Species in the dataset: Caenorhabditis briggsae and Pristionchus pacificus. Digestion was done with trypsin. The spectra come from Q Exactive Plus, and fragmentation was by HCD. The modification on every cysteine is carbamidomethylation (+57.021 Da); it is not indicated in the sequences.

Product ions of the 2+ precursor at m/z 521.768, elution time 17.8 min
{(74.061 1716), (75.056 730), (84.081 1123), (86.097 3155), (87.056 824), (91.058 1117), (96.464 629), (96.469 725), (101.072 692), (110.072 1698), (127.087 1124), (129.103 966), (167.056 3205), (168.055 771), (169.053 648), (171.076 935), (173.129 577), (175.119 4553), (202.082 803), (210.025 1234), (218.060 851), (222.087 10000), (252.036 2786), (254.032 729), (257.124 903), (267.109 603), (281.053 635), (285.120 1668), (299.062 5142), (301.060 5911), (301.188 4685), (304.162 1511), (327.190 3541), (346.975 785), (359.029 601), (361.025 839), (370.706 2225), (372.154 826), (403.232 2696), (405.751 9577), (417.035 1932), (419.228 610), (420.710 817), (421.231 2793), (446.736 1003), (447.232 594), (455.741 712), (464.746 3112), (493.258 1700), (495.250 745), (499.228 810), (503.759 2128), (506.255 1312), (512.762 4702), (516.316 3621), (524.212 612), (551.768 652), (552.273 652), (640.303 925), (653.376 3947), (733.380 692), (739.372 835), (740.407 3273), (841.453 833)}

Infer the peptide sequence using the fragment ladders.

Given a precursor m/z of 521.768 and a charge of 2+, the neutral mass equals 1041.521 Da.

y series, C-terminal end first, starting from the mass of water plus a proton (19.018):
y1 175.119: +156.101 = R
y2 304.162: +129.043 = E
y3 403.232: +99.070 = V
y4 516.316: +113.084 = L/I
y5 653.376: +137.060 = H
y6 740.407: +87.031 = S
y7 841.453: +101.046 = T
Last y ion to whole peptide (MH+): 201.08 = a gap that fits N + S (order open)

The b series goes from the N-terminus, and its starting value is a proton (1.007):
b 202.082: +201.075 = a gap that fits N + S (order open)
b 640.303: +438.221 = a gap that this step does not resolve
b 739.372: +99.069 = V
MH+ less water exceeds the last b ion by 285.15, corresponding to a gap that fits E + R, or V + W (order open)

What the steps support is [201.075]TSHLVER; they leave the rest open. L = Leu or Ile.

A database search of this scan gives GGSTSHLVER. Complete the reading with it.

201.075 Da is GGS, whose residues add up to 201.075.
The whole peptide comes to 1041.520 Da, against 1041.521 measured.

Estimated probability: 99%
Matched peaks: imm. T (74.061); imm. L/I (86.097); a2 (87.056); imm. H (110.072); y1 (175.119); b3 (202.082); b4-H2O (285.120); y2 (304.162); y5^2 (327.190); y6^2 (370.706); b5-H2O (372.154); y3 (403.232); y7^2 (421.231); y8-H2O^2 (455.741); y8^2 (464.746); y9^2 (493.258); precursor-H2O^2 (512.762); y4 (516.316); b7 (640.303); y5 (653.376); b8 (739.372); y6 (740.407); y7 (841.453)